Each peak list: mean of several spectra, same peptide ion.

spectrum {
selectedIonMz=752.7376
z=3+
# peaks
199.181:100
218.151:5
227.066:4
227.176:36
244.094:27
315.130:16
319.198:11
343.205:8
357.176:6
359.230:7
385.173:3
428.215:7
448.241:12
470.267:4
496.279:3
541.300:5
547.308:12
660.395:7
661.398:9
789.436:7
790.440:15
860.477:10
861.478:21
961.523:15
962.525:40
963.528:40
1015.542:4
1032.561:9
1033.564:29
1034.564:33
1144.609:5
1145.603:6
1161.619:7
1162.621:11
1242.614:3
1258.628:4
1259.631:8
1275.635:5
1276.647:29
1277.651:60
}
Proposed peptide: KAFDHRLIDQATAEIVETAK, high
Formula: C99H162N28O32 | Calculated monoisotopic mass: 2255.1910 Da | From protein: Small ribosomal subunit protein uS10 (rpsJ, P0A7R5) | Protein positions: 11-30 | Stretches of unproven order: K1-I8, D9-Q10, A19-K20
Peak identities: int. DQA 315.130, y9+ 961.523, y4+ 448.241, y5+ 547.308, y3+ 319.198, y8+ 860.477, y10+ 1032.561, y6+ 660.395, y7+ 789.436, int. IDQA 428.215, int. IDQ 357.176, y2+ 218.151, y12+ 1275.635, y10-NH3+ 1015.542, y12-NH3+ 1258.628, int. LIDQ 470.267

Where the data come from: Sample organism: Escherichia coli. MS2 fragmentation method: HCD.